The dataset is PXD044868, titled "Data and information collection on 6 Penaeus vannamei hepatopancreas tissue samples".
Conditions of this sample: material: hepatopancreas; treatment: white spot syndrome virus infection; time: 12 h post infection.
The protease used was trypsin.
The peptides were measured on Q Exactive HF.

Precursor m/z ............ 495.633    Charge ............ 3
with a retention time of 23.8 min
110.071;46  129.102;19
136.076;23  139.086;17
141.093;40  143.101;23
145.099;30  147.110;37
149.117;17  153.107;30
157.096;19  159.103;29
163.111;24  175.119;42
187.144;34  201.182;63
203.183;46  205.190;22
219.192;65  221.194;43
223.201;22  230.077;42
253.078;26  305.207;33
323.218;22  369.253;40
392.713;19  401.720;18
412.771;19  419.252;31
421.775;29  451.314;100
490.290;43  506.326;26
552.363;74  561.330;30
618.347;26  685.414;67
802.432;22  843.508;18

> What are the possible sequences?
(itraq8)-NAAGTTLTK(itraq8)
Match confidence: 99%

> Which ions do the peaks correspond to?
y1 451.31
y2 552.36
b1 419.25
b2 490.29
b3 561.33
b4 618.35
b6-H2O 802.43

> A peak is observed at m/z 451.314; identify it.
Peak m/z 451.314 -> y1: the last residue (K), charge 1+.